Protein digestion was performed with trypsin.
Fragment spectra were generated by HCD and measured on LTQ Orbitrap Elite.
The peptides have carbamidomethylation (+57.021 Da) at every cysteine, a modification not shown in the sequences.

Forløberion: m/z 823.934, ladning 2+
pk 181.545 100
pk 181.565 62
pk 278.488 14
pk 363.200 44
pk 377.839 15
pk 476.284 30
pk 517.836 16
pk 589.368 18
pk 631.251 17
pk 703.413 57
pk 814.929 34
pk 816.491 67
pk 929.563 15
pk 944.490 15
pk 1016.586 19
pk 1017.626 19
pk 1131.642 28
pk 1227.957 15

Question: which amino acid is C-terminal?
R (arginine).

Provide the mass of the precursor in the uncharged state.
Mass (neutral) 1645.853 Da, computed as (m/z − 1.00728) × 2.

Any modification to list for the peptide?
No reportable modification.

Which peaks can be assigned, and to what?
  363.200 y3
  476.284 y4
  589.368 y5
  631.251 b6
  703.413 y6
  814.929 prec-H2O++
  816.491 y7
  1131.642 y10

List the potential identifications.
LGTDEDSILNLLTSR
How sure: near certain
Lower-ranked matches: n/a